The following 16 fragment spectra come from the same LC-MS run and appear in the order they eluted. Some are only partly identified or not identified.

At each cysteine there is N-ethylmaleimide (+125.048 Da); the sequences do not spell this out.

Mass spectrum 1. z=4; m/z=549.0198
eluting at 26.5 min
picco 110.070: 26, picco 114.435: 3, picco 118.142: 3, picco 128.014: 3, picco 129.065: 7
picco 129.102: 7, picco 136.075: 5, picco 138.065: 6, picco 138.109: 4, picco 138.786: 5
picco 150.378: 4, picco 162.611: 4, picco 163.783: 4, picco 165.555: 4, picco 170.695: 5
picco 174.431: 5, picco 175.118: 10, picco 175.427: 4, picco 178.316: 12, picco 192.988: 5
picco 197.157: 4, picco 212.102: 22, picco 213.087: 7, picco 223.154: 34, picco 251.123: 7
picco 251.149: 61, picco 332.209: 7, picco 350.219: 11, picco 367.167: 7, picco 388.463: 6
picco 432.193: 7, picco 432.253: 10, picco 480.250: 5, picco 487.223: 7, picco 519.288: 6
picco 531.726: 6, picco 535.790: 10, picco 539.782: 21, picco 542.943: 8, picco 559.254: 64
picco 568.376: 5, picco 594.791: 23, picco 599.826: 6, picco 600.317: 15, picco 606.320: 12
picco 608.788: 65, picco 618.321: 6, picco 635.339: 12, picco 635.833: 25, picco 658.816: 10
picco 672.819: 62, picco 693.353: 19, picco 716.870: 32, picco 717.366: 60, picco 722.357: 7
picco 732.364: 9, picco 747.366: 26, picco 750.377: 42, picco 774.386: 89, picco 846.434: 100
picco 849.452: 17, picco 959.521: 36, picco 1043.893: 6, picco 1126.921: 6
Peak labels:
mz,ion
175.118,y1
432.253,y4
519.288,y5
606.320,y6
693.353,y7
750.377,y8
849.452,y9
487.223,b10²⁺
559.254,b12²⁺
608.788,b13²⁺
672.819,b14²⁺
722.357,b15²⁺
732.364,y8-H2O
480.250,y10-H2O²⁺
Candidates: {"RGGRDDSSAASGVQVGSSSGLSR": 0.90}
Precursor error: -1.3 ppm
Share of listed intensity explained: 30%

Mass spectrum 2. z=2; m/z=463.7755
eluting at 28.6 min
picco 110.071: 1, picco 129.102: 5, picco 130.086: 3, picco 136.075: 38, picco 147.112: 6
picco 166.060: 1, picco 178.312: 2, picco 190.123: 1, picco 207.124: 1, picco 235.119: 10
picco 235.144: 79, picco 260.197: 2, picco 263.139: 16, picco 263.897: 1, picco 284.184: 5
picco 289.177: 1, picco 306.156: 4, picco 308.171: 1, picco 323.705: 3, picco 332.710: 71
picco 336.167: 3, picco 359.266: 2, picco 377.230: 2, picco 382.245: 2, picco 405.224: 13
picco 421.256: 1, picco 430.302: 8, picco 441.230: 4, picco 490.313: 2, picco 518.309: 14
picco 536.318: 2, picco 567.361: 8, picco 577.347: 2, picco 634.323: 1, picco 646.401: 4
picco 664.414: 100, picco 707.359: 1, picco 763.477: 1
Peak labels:
mz,ion
147.112,y1
260.197,y2
359.266,y3
430.302,y4
567.361,y5
284.184,y5²⁺
664.414,y6
332.710,y6²⁺
763.477,y7
382.245,y7²⁺
263.139,b2
129.102,y1-H2O
130.086,y1-NH3
235.144,a2
207.124,PH-CO internal
235.119,PH internal
306.156,PHA internal
308.171,HAV internal
405.224,VPHA internal
421.256,HAVL internal
518.309,PHAVL internal
110.071,immonium H
136.075,immonium Y
Candidates: {"YVPHAVLK": 0.99}
Precursor error: -2.3 ppm
Share of listed intensity explained: 93%

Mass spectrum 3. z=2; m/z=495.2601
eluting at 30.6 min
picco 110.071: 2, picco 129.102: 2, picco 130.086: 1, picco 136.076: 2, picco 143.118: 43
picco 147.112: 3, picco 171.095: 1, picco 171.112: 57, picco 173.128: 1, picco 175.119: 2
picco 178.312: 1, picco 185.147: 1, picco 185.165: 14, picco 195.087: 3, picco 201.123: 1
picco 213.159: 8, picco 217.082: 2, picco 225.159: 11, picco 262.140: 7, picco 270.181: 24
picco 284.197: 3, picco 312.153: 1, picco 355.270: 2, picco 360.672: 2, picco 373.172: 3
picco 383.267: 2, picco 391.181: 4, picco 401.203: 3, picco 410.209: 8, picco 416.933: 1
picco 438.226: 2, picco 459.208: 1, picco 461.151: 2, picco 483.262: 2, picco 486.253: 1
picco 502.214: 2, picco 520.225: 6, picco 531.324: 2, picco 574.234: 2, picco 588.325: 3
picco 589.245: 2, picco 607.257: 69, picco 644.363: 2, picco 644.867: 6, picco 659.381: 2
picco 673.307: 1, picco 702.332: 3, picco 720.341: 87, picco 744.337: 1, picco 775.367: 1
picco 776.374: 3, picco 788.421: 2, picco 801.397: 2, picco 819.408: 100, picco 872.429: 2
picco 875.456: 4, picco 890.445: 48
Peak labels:
mz,ion
147.112,y1
262.140,y2
391.181,y3
520.225,y4
607.257,y5
720.341,y6
360.672,y6²⁺
819.408,y7
410.209,y7²⁺
890.445,y8
171.112,b2
270.181,b3
383.267,b4
129.102,y1-H2O
130.086,y1-NH3
373.172,y3-H2O
502.214,y4-H2O
589.245,y5-H2O
702.332,y6-H2O
801.397,y7-H2O
401.203,y7-H2O²⁺
872.429,y8-H2O
143.118,a2
355.270,a4
486.253,p-H2O²⁺
173.128,LS-CO internal
185.165,VL-CO internal
201.123,LS internal
213.159,VL internal
217.082,SE internal
284.197,AVL internal
459.208,LSEE internal
461.151,SEED internal
Candidates: {"VAVLSEEDK": 0.99}
Precursor error: -2.1 ppm
Share of listed intensity explained: 89%

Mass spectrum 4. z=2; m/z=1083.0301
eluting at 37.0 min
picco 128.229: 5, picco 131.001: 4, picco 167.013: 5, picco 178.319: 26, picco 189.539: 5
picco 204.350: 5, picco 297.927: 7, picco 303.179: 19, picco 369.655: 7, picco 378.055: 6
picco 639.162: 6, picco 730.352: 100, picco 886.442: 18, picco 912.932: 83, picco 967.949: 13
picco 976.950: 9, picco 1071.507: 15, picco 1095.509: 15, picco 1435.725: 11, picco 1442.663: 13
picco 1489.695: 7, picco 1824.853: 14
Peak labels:
mz,ion
303.179,y2
730.352,y6
886.442,y8
1442.663,y13
1824.853,y17
912.932,y17²⁺
1435.725,b14
967.949,y18-H2O²⁺
Candidates: {"VLQPGEVDQQGQGVPQSDQR": 0.90}
Precursor error: -2.4 ppm
Share of listed intensity explained: 69%

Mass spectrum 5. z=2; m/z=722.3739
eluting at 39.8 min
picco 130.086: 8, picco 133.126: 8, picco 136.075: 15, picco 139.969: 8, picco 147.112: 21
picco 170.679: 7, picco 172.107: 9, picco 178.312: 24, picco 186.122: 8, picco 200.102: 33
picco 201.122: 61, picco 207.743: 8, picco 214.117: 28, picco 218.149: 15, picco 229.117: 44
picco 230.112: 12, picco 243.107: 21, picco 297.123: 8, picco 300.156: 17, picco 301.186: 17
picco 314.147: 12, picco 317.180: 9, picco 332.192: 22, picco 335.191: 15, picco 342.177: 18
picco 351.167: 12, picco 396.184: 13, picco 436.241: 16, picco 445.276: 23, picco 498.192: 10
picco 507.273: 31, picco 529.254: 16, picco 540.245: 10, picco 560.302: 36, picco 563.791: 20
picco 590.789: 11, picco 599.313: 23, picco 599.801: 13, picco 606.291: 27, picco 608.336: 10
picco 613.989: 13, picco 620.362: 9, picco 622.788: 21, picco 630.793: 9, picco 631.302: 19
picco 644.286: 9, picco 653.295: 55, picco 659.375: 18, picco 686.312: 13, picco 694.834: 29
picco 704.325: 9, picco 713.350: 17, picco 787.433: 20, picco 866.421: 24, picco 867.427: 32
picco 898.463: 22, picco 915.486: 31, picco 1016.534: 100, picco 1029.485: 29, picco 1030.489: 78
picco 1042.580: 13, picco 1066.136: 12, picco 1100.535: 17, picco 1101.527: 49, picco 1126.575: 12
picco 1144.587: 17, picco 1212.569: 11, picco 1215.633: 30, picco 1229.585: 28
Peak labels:
mz,ion
147.112,y1
218.149,y2
332.192,y3
445.276,y4
560.302,y5
659.375,y6
787.433,y7
915.486,y8
1016.534,y9
1144.587,y10
1215.633,y11
229.117,b2
300.156,b3
529.254,b5
130.086,y1-NH3
898.463,y8-NH3
1126.575,y10-H2O
563.791,y10-H2O²⁺
599.313,y11-H2O²⁺
599.801,y11-NH3²⁺
866.421,b8-H2O
867.427,b8-NH3
201.122,a2
172.107,AQ-CO internal
200.102,AQ internal
230.112,QT internal
Candidates: {"DIAQTQQVDLNAK": 0.99}
Precursor error: -2.3 ppm
Share of listed intensity explained: 46%

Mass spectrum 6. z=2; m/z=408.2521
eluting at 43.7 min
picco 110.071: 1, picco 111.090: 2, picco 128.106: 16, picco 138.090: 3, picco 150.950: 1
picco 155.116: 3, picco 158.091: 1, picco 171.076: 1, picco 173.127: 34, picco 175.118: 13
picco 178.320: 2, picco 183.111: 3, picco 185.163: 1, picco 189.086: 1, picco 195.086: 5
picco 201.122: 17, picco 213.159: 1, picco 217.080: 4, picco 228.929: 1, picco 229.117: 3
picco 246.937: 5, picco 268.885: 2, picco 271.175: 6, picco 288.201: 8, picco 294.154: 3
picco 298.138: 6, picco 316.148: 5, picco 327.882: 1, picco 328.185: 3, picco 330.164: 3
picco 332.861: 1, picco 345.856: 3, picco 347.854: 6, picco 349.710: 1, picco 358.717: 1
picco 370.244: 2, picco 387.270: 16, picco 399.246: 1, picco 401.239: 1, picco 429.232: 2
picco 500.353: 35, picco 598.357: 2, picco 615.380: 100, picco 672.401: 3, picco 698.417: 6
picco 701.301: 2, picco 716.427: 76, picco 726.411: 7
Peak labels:
mz,ion
175.118,y1
288.201,y2
387.270,y3
500.353,y4
615.380,y5
716.427,y6
358.717,y6²⁺
201.122,b2
316.148,b3
429.232,b4
158.091,y1-NH3
271.175,y2-NH3
370.244,y3-NH3
598.357,y5-NH3
698.417,y6-H2O
349.710,y6-H2O²⁺
183.111,b2-H2O
298.138,b3-H2O
173.127,a2
401.239,a4
399.246,p-H2O²⁺
185.163,LV-CO internal
189.086,TD-CO internal
213.159,LV internal
217.080,TD internal
229.117,DL internal
328.185,DLV internal
330.164,TDL internal
Candidates: {"VTDLVLR": 0.99}
Precursor error: -2.0 ppm
Share of listed intensity explained: 84%

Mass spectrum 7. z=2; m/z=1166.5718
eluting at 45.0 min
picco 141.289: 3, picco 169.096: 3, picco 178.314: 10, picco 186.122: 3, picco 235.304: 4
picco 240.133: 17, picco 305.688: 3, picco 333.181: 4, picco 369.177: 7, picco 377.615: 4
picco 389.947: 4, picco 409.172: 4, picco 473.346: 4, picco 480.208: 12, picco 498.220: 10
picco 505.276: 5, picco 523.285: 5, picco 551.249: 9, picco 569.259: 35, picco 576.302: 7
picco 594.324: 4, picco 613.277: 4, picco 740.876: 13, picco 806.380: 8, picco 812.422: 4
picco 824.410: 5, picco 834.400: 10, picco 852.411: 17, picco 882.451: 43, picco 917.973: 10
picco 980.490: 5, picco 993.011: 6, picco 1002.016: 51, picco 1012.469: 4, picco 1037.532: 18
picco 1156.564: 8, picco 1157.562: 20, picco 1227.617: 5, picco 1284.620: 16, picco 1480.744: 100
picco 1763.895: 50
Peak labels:
mz,ion
333.181,y3
576.302,y6
812.422,y8
1156.564,y12
1284.620,y14
1480.744,y16
740.876,y16²⁺
1763.895,y19
882.451,y19²⁺
917.973,y20²⁺
1002.016,y22²⁺
1037.532,y23²⁺
498.220,b5
569.259,b6
852.411,b9
993.011,y22-H2O²⁺
409.172,b4-H2O
480.208,b5-H2O
551.249,b6-H2O
834.400,b9-H2O
1157.562,p-H2O²⁺
169.096,AP internal
240.133,APA internal
369.177,EAPA internal
Candidates: {"EEAPAAPSVPVGAGSEAHVTAAADK": 0.90}
Precursor error: -2.2 ppm
Share of listed intensity explained: 86%

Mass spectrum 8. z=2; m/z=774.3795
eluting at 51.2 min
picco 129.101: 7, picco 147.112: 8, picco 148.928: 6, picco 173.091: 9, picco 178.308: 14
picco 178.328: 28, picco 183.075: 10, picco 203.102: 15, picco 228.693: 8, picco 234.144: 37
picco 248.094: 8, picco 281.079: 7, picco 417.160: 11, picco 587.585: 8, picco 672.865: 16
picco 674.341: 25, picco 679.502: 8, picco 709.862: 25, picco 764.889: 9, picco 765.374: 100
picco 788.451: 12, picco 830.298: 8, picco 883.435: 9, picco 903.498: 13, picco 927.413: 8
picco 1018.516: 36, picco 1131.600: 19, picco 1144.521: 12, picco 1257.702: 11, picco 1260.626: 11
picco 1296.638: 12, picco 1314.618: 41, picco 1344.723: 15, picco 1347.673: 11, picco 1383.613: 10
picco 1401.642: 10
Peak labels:
mz,ion
147.112,y1
234.144,y2
788.451,y7
903.498,y8
1018.516,y9
1131.600,y10
1260.626,y11
1347.673,y12
674.341,y12²⁺
709.862,y13²⁺
417.160,b4
1144.521,b10
1314.618,b12
1401.642,b13
129.101,y1-H2O
183.075,b2-H2O
1383.613,b13-H2O
173.091,a2
765.374,p-H2O²⁺
Candidates: {"EASEIDDLRDAVSK": 0.99}
Precursor error: -2.0 ppm
Share of listed intensity explained: 68%

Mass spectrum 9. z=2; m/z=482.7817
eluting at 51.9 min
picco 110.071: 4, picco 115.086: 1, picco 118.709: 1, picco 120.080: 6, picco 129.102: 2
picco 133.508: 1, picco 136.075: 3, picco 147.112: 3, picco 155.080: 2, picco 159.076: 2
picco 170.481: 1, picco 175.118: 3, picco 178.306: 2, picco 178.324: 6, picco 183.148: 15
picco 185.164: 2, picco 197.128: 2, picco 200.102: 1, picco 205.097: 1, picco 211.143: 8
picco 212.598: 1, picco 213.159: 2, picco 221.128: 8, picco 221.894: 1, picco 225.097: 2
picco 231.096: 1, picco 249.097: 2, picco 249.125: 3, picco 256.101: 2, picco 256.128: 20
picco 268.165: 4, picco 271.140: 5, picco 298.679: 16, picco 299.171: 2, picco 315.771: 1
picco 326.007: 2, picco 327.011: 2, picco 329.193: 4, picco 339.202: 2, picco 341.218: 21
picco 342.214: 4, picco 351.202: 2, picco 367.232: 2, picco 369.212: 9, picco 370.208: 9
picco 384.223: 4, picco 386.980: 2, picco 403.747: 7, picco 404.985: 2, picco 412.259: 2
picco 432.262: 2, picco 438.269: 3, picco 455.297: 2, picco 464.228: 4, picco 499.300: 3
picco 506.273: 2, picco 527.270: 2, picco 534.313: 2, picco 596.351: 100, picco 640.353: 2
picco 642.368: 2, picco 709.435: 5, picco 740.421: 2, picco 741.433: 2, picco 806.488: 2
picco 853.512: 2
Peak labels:
mz,ion
175.118,y1
329.193,y3
499.300,y5
596.351,y6
298.679,y6²⁺
709.435,y7
806.488,y8
403.747,y8²⁺
432.262,y9²⁺
159.076,b2
256.128,b3
369.212,b4
351.202,b4-H2O
341.218,a4
155.080,GP internal
183.148,PL-CO internal
211.143,PL internal
268.165,GPL internal
Candidates: {"TGPLPGLPGR": 0.99}
Precursor error: -1.4 ppm
Share of listed intensity explained: 64%

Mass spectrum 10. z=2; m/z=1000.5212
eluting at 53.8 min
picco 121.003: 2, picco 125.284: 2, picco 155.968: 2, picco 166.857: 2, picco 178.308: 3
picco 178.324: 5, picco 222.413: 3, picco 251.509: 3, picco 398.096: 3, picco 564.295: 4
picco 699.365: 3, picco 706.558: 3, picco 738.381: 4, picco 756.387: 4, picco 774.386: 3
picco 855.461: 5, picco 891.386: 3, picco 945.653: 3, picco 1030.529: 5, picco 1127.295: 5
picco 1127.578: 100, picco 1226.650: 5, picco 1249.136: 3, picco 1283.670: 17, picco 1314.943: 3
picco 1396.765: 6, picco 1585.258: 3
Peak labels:
mz,ion
1030.529,y10
1127.578,y11
564.295,y11²⁺
1226.650,y12
1283.670,y13
1396.765,y14
699.365,b8-H2O
756.387,b9-H2O
855.461,b10-H2O
Candidates: {"GVSSVSSLGVPPQGSTNSLAR": 0.90}
Precursor error: -2.8 ppm
Share of listed intensity explained: 73%

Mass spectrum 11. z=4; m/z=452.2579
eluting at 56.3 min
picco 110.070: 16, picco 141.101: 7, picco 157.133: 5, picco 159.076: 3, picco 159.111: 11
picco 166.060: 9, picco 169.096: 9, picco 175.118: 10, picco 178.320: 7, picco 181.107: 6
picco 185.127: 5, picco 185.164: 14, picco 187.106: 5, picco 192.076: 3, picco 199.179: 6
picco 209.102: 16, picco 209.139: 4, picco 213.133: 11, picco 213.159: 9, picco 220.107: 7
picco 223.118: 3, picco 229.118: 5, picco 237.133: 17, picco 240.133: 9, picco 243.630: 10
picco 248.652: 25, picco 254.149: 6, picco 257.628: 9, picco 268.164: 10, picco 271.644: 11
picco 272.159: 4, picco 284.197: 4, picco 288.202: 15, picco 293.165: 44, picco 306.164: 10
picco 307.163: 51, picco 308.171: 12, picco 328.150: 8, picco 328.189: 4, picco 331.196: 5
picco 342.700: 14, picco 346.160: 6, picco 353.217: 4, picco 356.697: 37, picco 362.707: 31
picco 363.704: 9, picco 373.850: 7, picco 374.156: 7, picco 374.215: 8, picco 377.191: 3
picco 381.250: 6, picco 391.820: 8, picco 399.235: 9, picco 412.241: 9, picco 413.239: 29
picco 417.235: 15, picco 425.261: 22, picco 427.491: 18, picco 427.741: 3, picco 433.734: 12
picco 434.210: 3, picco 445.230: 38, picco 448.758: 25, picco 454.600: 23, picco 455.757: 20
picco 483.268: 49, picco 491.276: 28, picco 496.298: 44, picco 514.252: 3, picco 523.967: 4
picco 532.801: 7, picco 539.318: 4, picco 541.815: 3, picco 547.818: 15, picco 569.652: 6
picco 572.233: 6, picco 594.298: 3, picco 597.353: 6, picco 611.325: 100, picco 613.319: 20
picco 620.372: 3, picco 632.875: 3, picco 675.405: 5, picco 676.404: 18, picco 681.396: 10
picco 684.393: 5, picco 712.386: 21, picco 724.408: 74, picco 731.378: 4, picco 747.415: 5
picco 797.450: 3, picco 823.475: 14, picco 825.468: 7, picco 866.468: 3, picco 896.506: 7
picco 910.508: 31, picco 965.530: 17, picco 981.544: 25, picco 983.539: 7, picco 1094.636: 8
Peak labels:
mz,ion
175.118,y1
288.202,y2
425.261,y3
213.133,y3²⁺
496.298,y4
248.652,y4²⁺
611.325,y5
306.164,y5²⁺
724.408,y6
362.707,y6²⁺
823.475,y7
412.241,y7²⁺
910.508,y8
455.757,y8²⁺
981.544,y9
491.276,y9²⁺
1094.636,y10
547.818,y10²⁺
597.353,y11²⁺
632.875,y12²⁺
681.396,y13²⁺
454.600,y13³⁺
523.967,y15³⁺
569.652,y16³⁺
427.491,y16⁴⁺
237.133,b2
308.171,b3
445.230,b4
223.118,b4²⁺
271.644,b5²⁺
613.319,b6
307.163,b6²⁺
712.386,b7
356.697,b7²⁺
825.468,b8
413.239,b8²⁺
896.506,b9
448.758,b9²⁺
983.539,b10
399.235,b12³⁺
594.298,y5-NH3
965.530,b10-H2O
483.268,b10-H2O²⁺
532.801,b11-H2O²⁺
209.139,a2
417.235,a4
684.393,a7
141.101,PA-CO internal
157.133,LA-CO internal
159.076,AS internal
159.111,SV-CO internal
169.096,PA internal
181.107,HA-CO internal
185.127,LA internal
185.164,VL-CO internal
187.106,SV internal
209.102,HA internal
213.159,VL internal
229.118,LD internal
254.149,LAS-H2O internal
268.164,PAV internal
272.159,LAS internal
284.197,AVL internal
346.160,HAH internal
377.191,AHPA internal
381.250,PAVL internal
539.318,PAVLAS internal
110.070,immonium H
427.741,y16⁴⁺ 13C
Candidates: {"VHAHPAVLASVLDAHLR": 0.99}
Precursor error: -2.0 ppm
Share of listed intensity explained: 82%

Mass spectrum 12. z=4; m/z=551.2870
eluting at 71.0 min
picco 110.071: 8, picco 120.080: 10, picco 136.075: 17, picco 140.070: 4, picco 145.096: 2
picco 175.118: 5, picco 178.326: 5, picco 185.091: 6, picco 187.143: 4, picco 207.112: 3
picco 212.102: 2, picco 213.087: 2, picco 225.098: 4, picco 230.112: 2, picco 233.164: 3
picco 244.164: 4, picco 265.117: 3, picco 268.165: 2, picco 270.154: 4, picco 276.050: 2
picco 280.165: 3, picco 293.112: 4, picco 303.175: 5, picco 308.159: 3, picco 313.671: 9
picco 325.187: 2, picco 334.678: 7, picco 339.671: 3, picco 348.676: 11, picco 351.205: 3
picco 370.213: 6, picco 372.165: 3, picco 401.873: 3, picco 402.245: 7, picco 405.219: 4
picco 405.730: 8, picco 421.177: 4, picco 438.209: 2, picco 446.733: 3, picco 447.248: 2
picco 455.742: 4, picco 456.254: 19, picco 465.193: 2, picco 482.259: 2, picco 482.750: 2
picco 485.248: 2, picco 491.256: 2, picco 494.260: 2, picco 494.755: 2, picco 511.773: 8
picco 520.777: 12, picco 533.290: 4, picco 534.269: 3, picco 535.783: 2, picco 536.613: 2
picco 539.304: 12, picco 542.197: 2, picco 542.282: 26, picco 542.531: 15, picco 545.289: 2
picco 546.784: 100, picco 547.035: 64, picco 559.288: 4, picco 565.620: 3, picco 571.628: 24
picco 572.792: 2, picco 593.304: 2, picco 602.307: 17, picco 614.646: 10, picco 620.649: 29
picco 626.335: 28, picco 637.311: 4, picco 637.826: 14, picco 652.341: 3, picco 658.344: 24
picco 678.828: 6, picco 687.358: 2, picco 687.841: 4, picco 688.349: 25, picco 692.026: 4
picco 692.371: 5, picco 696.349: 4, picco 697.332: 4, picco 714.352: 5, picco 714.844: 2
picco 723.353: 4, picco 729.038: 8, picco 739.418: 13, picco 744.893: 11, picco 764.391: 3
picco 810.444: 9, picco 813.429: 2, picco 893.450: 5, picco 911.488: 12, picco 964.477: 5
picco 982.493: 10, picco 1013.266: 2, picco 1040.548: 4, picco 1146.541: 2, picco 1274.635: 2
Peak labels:
mz,ion
175.118,y1
303.175,y2
402.245,y3
539.304,y4
270.154,y4²⁺
626.335,y5
313.671,y5²⁺
739.418,y6
370.213,y6²⁺
405.730,y7²⁺
456.254,y8²⁺
1040.548,y9
520.777,y9²⁺
602.307,y10²⁺
401.873,y10³⁺
1274.635,y11
637.826,y11²⁺
688.349,y12²⁺
744.893,y13²⁺
571.628,y15³⁺
620.649,y16³⁺
658.344,y17³⁺
692.026,y18³⁺
230.112,b2
714.352,b6
447.248,y8-H2O²⁺
511.773,y9-H2O²⁺
593.304,y10-H2O²⁺
212.102,b2-H2O
213.087,b2-NH3
325.187,b3-H2O
559.288,b5-H2O
696.349,b6-H2O
697.332,b6-NH3
348.676,b6-H2O²⁺
405.219,b7-H2O²⁺
455.742,b8-H2O²⁺
982.493,b9-NH3
491.256,b9-H2O²⁺
572.792,b10-H2O²⁺
637.311,b11-H2O²⁺
687.841,b12-H2O²⁺
723.353,b13-H2O²⁺
546.784,p-H2O⁴⁺
547.035,p-NH3⁴⁺
225.098,SH internal
265.117,YE-CO internal
293.112,YE internal
372.165,FSH internal
465.193,TAYE internal
485.248,LFSH internal
110.071,immonium H
120.080,immonium F
136.075,immonium Y
Candidates: {"QTLFSHLTAYETALSHVQR": 0.99}
Precursor error: -1.8 ppm
Share of listed intensity explained: 74%

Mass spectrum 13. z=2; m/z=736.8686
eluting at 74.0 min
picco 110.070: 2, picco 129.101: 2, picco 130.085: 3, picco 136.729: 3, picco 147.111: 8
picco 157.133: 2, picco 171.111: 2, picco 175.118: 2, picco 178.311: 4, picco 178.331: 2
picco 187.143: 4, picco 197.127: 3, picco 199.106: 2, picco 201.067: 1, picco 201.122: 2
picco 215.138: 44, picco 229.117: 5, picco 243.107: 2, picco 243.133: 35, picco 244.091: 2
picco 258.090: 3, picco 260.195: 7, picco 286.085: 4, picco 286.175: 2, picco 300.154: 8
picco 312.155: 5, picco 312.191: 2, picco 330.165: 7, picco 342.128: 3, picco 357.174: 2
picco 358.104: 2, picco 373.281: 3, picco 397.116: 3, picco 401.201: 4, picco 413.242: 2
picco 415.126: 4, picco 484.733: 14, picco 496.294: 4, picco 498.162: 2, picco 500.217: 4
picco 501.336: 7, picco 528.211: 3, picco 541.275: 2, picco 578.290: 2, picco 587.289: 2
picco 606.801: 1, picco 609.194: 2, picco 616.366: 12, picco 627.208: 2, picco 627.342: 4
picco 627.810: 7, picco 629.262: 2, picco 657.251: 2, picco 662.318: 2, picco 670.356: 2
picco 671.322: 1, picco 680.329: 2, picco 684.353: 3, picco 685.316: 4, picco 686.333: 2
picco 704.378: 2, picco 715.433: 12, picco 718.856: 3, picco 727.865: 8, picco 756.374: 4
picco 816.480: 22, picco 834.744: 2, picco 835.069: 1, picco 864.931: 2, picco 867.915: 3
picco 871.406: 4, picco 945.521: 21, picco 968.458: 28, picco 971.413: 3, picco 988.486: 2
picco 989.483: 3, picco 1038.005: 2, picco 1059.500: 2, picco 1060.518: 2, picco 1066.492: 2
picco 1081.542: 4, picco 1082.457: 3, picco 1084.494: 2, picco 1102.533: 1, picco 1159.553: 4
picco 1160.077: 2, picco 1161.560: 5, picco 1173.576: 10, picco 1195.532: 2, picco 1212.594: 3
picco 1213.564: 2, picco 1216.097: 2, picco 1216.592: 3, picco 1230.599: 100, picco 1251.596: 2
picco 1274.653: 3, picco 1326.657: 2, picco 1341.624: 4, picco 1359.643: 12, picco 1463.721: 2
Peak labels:
mz,ion
147.111,y1
260.195,y2
373.281,y3
501.336,y4
616.366,y5
715.433,y6
816.480,y7
945.521,y8
1173.576,y9
587.289,y9²⁺
1230.599,y10
1359.643,y11
680.329,y11²⁺
243.133,b2
300.154,b3
528.211,b4
657.251,b5
129.101,y1-H2O
130.085,y1-NH3
578.290,y9-H2O²⁺
1212.594,y10-H2O
606.801,y10-H2O²⁺
1341.624,y11-H2O
671.322,y11-H2O²⁺
1195.532,b10-H2O
215.138,a2
500.217,a4
629.262,a5
727.865,p-H2O²⁺
201.122,TV internal
244.091,DQ internal
258.090,GC-CO internal
286.085,GC internal
357.174,DQL internal
358.104,CE internal
397.116,EGC-H2O internal
415.126,EGC internal
Candidates: {"LEGCETVDQLLK": 0.99}
Precursor error: -0.1 ppm
Share of listed intensity explained: 64%
Probable co-eluting peptide: IDTLAIDQVQIHENSSVLPDEMLAHR (4+), giving y1 175.118, b2 229.117, b3 330.165, y4 496.294, y5 627.342, y6 756.374, y7 871.406, y8 968.458, y9 1081.542

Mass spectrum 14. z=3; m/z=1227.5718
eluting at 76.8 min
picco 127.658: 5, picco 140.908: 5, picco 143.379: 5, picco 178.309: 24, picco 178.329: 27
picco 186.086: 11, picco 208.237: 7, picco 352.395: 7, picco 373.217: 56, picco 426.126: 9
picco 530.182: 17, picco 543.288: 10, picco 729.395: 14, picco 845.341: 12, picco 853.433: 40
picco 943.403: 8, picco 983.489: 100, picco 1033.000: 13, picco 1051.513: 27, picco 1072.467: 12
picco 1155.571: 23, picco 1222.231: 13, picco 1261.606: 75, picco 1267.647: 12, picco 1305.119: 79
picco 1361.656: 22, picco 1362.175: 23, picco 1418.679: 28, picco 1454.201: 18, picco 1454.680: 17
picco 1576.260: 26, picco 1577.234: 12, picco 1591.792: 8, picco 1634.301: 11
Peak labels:
mz,ion
373.217,y3
853.433,y16²⁺
983.489,y18²⁺
1155.571,y21²⁺
1261.606,y23²⁺
1305.119,y24²⁺
1361.656,y25²⁺
1418.679,y26²⁺
1454.201,y27²⁺
1576.260,y29²⁺
186.086,b2
530.182,b5
845.341,b8
1072.467,b10
543.288,PFANI internal
Candidates: {"NADNDPFANISPDMNVPYPTNGAAPRPDQLDPTR": 0.90}
Precursor error: -0.7 ppm
Share of listed intensity explained: 68%

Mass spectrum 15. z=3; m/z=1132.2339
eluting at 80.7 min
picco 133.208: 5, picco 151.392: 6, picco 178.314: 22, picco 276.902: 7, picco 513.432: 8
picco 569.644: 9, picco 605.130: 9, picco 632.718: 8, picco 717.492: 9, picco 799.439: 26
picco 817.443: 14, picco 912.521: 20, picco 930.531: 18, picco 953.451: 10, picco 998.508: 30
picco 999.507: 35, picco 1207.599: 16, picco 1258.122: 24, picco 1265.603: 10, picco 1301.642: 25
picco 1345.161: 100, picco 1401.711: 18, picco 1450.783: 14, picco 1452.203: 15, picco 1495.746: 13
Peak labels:
mz,ion
1207.599,y24²⁺
1258.122,y25²⁺
1301.642,y26²⁺
1345.161,y27²⁺
1452.203,y29²⁺
1495.746,y30²⁺
1401.711,b29²⁺
Candidates: {"GLSFSTISSTGGNASIIHYSPAPNGQSAVIDAFK": 0.60}

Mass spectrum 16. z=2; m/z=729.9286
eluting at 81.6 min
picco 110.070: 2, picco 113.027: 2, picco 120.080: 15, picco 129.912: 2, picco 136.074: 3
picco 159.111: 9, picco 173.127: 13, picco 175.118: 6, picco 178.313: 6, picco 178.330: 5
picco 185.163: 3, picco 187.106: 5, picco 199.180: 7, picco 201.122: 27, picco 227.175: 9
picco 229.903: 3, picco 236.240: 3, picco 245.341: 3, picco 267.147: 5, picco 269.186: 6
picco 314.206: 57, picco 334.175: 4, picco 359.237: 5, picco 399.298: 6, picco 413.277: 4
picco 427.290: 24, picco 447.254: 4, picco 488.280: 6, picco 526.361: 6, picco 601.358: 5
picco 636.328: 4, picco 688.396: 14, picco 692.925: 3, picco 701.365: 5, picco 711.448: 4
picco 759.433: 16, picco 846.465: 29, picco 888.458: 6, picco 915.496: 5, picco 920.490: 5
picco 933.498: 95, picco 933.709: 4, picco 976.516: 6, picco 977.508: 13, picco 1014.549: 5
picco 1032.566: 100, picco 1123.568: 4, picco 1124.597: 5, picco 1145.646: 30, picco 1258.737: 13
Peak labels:
mz,ion
175.118,y1
359.237,y3
488.280,y4
601.358,y5
688.396,y6
759.433,y7
846.465,y8
933.498,y9
1032.566,y10
1145.646,y11
1258.737,y12
201.122,b2
314.206,b3
427.290,b4
526.361,b5
1014.549,y10-H2O
173.127,a2
399.298,a4
159.111,VS-CO internal
187.106,VS internal
199.180,LL-CO internal
227.175,LL internal
413.277,LIVS internal
Candidates: {"SLLIVSSASLEALR": 0.99}
Precursor error: -1.8 ppm
Share of listed intensity explained: 79%

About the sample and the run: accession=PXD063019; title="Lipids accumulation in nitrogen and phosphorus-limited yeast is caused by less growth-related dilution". Organisms in this study: Yarrowia lipolytica and Rhodotorula toruloides. Proteins were subjected to digestion with trypsin. Fragmentation was carried out by HCD.